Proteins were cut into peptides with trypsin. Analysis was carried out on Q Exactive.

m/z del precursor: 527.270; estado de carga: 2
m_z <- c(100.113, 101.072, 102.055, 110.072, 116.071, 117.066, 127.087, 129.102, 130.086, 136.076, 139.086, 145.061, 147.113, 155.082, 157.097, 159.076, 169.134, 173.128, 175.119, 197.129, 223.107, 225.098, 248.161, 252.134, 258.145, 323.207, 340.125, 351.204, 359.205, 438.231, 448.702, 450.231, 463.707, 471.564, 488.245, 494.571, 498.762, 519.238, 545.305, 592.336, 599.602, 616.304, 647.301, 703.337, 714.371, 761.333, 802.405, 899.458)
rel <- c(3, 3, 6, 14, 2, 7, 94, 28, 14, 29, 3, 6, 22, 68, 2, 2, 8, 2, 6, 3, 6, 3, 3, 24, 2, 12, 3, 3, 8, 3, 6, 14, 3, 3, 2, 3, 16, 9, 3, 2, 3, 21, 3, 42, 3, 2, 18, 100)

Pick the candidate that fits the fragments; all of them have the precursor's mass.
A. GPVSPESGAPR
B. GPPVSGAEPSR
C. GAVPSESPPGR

It is B, GPPVSGAEPSR. Matched fragment ions of the b and y series: 7 for A, 13 for B and 2 for C.

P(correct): 99%
Fragment ions:
* 102.055 = Imm-E
* 117.066 = internal SG-CO
* 127.087 = a2
* 145.061 = internal SG
* 155.082 = b2
* 169.134 = internal PV-CO
* 175.119 = y1
* 197.129 = internal PV
* 252.134 = b3
* 323.207 = a4
* 351.204 = b4
* 359.205 = y3
* 438.231 = b5
* 450.231 = y9++
* 488.245 = y4
* 498.762 = y10++
* 616.304 = y6
* 703.337 = y7
* 802.405 = y8
* 899.458 = y9